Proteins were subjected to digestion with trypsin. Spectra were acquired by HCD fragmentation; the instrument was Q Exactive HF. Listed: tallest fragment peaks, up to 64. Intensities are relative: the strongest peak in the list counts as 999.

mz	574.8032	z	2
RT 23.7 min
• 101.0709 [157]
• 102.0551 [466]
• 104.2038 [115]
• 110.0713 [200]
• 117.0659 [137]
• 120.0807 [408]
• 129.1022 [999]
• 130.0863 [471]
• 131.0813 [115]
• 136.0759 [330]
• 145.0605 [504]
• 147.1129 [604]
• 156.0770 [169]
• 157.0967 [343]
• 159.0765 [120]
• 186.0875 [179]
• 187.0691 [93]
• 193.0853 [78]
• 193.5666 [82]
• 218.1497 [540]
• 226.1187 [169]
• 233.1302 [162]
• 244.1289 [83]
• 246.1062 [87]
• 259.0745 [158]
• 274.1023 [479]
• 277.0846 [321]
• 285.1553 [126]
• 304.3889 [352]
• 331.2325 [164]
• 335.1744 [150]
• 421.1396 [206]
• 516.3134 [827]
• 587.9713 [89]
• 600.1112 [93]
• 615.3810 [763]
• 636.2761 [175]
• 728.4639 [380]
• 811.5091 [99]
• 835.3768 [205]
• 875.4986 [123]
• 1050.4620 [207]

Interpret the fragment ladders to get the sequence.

The precursor, m/z 574.8032 with charge state 2+, has neutral mass 1147.592 Da.

y series, read from the C-terminus, starting from water plus a proton (19.018):
y1 147.1129: +128.0951 = K
y2 218.1497: +71.0368 = A
y3 331.2325: +113.0828 = L/I
y5 516.3134: +185.0809 = a gap, perhaps A + N, or G + Q
y6 615.3810: +99.0676 = V
y7 728.4639: +113.0829 = L/I
y8 875.4986: +147.0347 = M(+15.99)
Subtract the last y ion from the whole peptide (MH+): 273.10 = a gap, perhaps S + W

b series, reading in from the N-terminus, initial value a proton (1.007):
b2 145.0605: +144.0532 = a gap, perhaps G + S
b3 274.1023: +129.0418 = E
b4 421.1396: +147.0373 = M(+15.99)

Together the steps give [gap 144.0532]EM[Oxidation]LV[gap 185.0809]LAK, with each open stretch written as its mass. Leu and Ile weigh the same, so both are written L.

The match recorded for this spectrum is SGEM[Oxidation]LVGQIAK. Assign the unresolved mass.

144.0532 = SG (calculated 144.053)
185.0809 = GQ (calculated 185.080)
The whole peptide comes to 1147.591 Da, against 1147.592 measured.

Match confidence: 99%
Fragment ions: 147.1129 = y1 | 218.1497 = y2 | 331.2325 = y3 | 516.3134 = y5 | 615.3810 = y6 | 728.4639 = y7 | 875.4986 = y8 | 145.0605 = b2 | 274.1023 = b3 | 421.1396 = b4 | 129.1022 = y1-H2O | 130.0863 = y1-NH3 | 117.0659 = a2 | 246.1062 = a3 | 157.0967 = internal-VG | 159.0765 = internal-GE-CO | 186.0875 = internal-GQ | 187.0691 = internal-GE | 259.0745 = internal-EM[Oxidation]-H2O | 277.0846 = internal-EM[Oxidation] | 285.1553 = internal-VGQ | 101.0709 = Q immonium | 102.0551 = E immonium